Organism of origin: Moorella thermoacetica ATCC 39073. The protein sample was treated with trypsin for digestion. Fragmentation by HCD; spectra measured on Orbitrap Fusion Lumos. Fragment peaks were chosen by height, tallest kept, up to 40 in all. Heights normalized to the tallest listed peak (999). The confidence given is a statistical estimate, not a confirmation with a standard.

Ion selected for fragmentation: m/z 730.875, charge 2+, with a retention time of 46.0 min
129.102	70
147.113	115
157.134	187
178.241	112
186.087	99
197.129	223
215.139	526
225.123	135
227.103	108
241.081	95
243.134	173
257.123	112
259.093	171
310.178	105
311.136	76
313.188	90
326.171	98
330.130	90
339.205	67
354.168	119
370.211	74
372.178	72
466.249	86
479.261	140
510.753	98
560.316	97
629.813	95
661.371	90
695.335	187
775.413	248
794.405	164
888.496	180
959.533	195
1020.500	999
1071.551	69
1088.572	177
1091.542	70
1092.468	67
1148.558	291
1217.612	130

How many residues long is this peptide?
It contains 14 residues.

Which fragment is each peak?
1020.500  y9
1148.558  y11
695.335  y6
157.134  a2
794.405  y7
479.261  y4
147.113  y1
257.123  internal-QGA
326.171  internal-PEV
510.753  y9++
629.813  y12-H2O++
313.188  b3
370.211  b4
129.102  y1-H2O
1091.542  y10

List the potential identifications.
ALQGAPEVSEGQFK
Confidence: very high

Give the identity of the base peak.
m/z 1020.500 is assigned as y9, that is, the last 9 residues (PEVSEGQFK), charge 1+.

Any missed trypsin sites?
No, none.

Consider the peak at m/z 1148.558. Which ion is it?
The peak at m/z 1148.558 is y11: the last 11 residues (GAPEVSEGQFK), charge 1+.